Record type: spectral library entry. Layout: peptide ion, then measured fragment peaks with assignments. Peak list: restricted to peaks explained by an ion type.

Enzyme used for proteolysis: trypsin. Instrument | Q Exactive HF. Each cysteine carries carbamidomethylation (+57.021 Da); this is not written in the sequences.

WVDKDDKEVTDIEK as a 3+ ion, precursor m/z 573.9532
> (129.102) 999 (y1-H2O)
> (130.086) 368 (y1-NH3)
> (147.113) 495 (y1)
> (159.091) 888 (imm. W)
> (258.143) 196 (y2-H2O)
> (258.158) 385 (a2)
> (276.155) 293 (y2)
> (286.152) 75 (b2)
> (316.149) 76 (internal VTD)
> (330.164) 54 (internal EVT)
> (359.155) 118 (internal DKD)
> (373.173) 52 (internal DKE)
> (389.239) 258 (y3)
> (445.191) 78 (internal EVTD)
> (459.210) 93 (internal TDIE)
> (474.180) 60 (internal DKDD)
> (504.264) 113 (y4)
> (587.291) 50 (y10-H2O++)
> (605.313) 377 (y5)
> (627.277) 88 (b5-NH3)
> (644.300) 72 (b5)
> (660.337) 146 (y11++)
> (704.381) 272 (y6)
> (717.853) 166 (y12++)
> (742.305) 105 (b6-NH3)
> (759.327) 61 (b6)
> (767.385) 123 (y13++)
> (815.406) 70 (y7-H2O)
> (833.422) 216 (y7)
> (961.507) 56 (y8)
> (1191.558) 57 (y10)
Certainty: 99%

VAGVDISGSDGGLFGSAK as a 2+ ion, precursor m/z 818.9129
> (120.081) 206 (imm. F)
> (129.066) 54 (internal AG)
> (129.102) 638 (y1-H2O)
> (130.086) 72 (y1-NH3)
> (143.118) 332 (a2)
> (147.113) 129 (y1)
> (157.097) 146 (internal GV)
> (171.112) 547 (b2)
> (198.087) 39 (internal GSA-H2O)
> (200.139) 158 (a3)
> (201.123) 241 (y2-NH3)
> (215.102) 80 (internal VD)
> (216.097) 87 (internal GSA)
> (218.149) 72 (y2)
> (228.134) 999 (b3)
> (272.124) 385 (internal GVD)
> (298.140) 40 (internal DIS-H2O)
> (299.207) 383 (a4)
> (305.181) 102 (y3)
> (316.149) 54 (internal DIS)
> (327.203) 89 (b4)
> (328.184) 55 (internal VDI)
> (343.161) 493 (internal AGVD)
> (344.196) 36 (y4-H2O)
> (362.202) 371 (y4)
> (363.163) 48 (internal FGSA)
> (385.207) 47 (internal GVDI)
> (424.216) 47 (b5-H2O)
> (442.229) 210 (b5)
> (491.258) 50 (y5-H2O)
> (509.271) 396 (y5)
> (622.359) 70 (y6)
> (679.377) 75 (y7)
> (736.397) 366 (y8)
> (851.424) 131 (y9)
> (938.454) 133 (y10)
> (995.476) 386 (y11)
> (1064.498) 99 (y12-H2O)
> (1082.508) 727 (y12)
> (1195.590) 183 (y13)
> (1292.609) 40 (y14-H2O)
> (1293.603) 42 (y14-NH3)
> (1310.619) 256 (y14)
Certainty: 99%

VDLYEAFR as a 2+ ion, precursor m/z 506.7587
> (72.081) 999 (imm. V)
> (84.045) 40 (imm. E-H2O)
> (86.097) 964 (imm. L/I)
> (102.055) 44 (imm. E)
> (120.081) 243 (imm. F)
> (136.075) 261 (imm. Y)
> (158.093) 29 (y1-NH3)
> (175.119) 202 (y1)
> (187.108) 172 (a2)
> (215.103) 232 (b2)
> (305.160) 54 (y2-NH3)
> (322.189) 30 (y2)
> (328.185) 34 (b3)
> (393.224) 145 (y3)
> (504.255) 31 (y4-H2O)
> (522.266) 256 (y4)
> (685.327) 288 (y5)
> (798.415) 258 (y6)
> (913.439) 160 (y7)
Certainty: 99%

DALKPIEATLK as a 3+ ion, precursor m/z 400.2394
> (84.045) 100 (imm. E-H2O)
> (84.081) 388 (imm. K-NH3)
> (86.097) 804 (imm. L/I)
> (88.040) 104 (a1)
> (102.055) 126 (imm. E)
> (129.102) 999 (y1-H2O)
> (130.086) 155 (y1-NH3)
> (147.113) 293 (y1)
> (157.133) 93 (internal AL-CO)
> (159.076) 562 (a2)
> (173.092) 26 (internal AT)
> (183.149) 195 (internal PI-CO)
> (185.128) 30 (internal AL)
> (187.071) 133 (b2)
> (187.144) 74 (internal TL-CO)
> (197.129) 11 (internal TL-H2O)
> (211.144) 52 (internal PI)
> (215.139) 22 (internal TL)
> (226.155) 19 (internal KP)
> (242.185) 70 (y2-H2O)
> (243.134) 19 (internal IE)
> (254.149) 31 (b5-H2O++)
> (260.197) 105 (y2)
> (284.123) 37 (internal EAT-H2O)
> (300.155) 21 (b3)
> (302.134) 29 (internal EAT)
> (339.239) 32 (internal LKP)
> (340.187) 67 (internal PIE)
> (361.244) 78 (y3)
> (386.233) 56 (y7++)
> (411.223) 47 (b4-NH3)
> (414.272) 32 (y4-H2O)
> (432.281) 114 (y4)
> (441.273) 10 (y8-H2O++)
> (441.770) 10 (y8-NH3++)
> (450.280) 26 (y8++)
> (468.278) 20 (internal KPIE)
> (512.270) 30 (internal PIEAT)
> (525.300) 35 (b5)
> (543.314) 54 (y5-H2O)
> (561.323) 108 (y5)
> (625.352) 20 (internal PIEATL)
> (674.408) 42 (y6)
> (753.446) 50 (y7-H2O)
> (771.460) 231 (y7)
Certainty: 99%

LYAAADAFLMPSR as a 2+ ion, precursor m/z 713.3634
> (104.053) 59 (imm. M)
> (115.087) 52 (internal AA-CO)
> (120.081) 218 (imm. F)
> (136.076) 999 (imm. Y)
> (143.082) 97 (internal AA)
> (175.119) 200 (y1)
> (185.092) 57 (internal PS)
> (187.071) 27 (internal AD)
> (207.112) 46 (internal YA-CO)
> (214.119) 69 (internal AAA)
> (217.136) 94 (internal LM-CO)
> (219.112) 43 (internal AF)
> (233.164) 39 (internal FL-CO)
> (235.107) 129 (internal YA)
> (245.131) 97 (internal LM)
> (249.159) 826 (a2)
> (258.106) 55 (internal AAD)
> (261.158) 38 (internal FL)
> (277.154) 518 (b2)
> (306.144) 85 (internal YAA)
> (329.146) 63 (internal AAAD)
> (332.196) 32 (internal AFL)
> (334.138) 42 (internal DAF)
> (342.177) 148 (y3-NH3)
> (348.193) 221 (b3)
> (359.204) 241 (y3)
> (377.181) 46 (internal YAAA)
> (411.224) 160 (y7++)
> (473.218) 32 (y4-NH3)
> (490.243) 173 (y4)
> (603.328) 150 (y5)
> (750.395) 176 (y6)
> (821.432) 349 (y7)
> (936.460) 226 (y8)
> (1007.499) 206 (y9)
> (1078.532) 223 (y10)
> (1149.571) 379 (y11)
> (1312.623) 35 (y12)
Certainty: 99%

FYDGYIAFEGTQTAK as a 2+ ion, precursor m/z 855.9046
> (120.081) 999 (imm. F)
> (129.102) 163 (y1-H2O)
> (130.086) 85 (y1-NH3)
> (136.075) 974 (imm. Y)
> (147.112) 142 (y1)
> (159.076) 37 (internal GT)
> (185.128) 43 (internal IA)
> (191.117) 35 (internal AF-CO)
> (193.097) 46 (internal GY-CO)
> (200.138) 38 (y2-H2O)
> (201.123) 42 (y2-NH3)
> (212.102) 42 (internal TQ-H2O)
> (218.150) 68 (y2)
> (219.112) 56 (internal AF)
> (221.091) 74 (internal GY)
> (230.113) 53 (internal TQ)
> (249.158) 38 (internal YI-CO)
> (269.122) 39 (internal GTQ-H2O)
> (277.117) 71 (internal FE)
> (277.153) 34 (internal YI)
> (279.096) 87 (internal YD)
> (283.143) 764 (a2)
> (287.135) 33 (internal GTQ)
> (311.138) 138 (b2)
> (319.196) 158 (y3)
> (334.137) 40 (internal FEG)
> (334.175) 70 (internal GYI)
> (336.118) 500 (internal YDG)
> (388.182) 41 (internal GTQT)
> (398.166) 42 (a3)
> (426.164) 144 (b3)
> (429.245) 59 (y4-H2O)
> (430.233) 85 (y4-NH3)
> (435.183) 33 (internal FEGT)
> (447.257) 107 (y4)
> (449.198) 44 (internal DGYI)
> (455.190) 36 (a4)
> (483.186) 127 (b4)
> (548.303) 78 (y5)
> (587.309) 45 (y6-H2O)
> (605.324) 326 (y6)
> (716.357) 72 (y7-H2O)
> (717.335) 60 (y7-NH3)
> (734.365) 210 (y7)
> (863.417) 44 (y8-H2O)
> (881.433) 332 (y8)
> (934.458) 73 (y9-H2O)
> (935.442) 46 (y9-NH3)
> (952.469) 545 (y9)
> (1065.555) 290 (y10)
> (1228.617) 40 (y11)
> (1285.650) 76 (y12)
> (1400.659) 97 (y13)
Certainty: 99%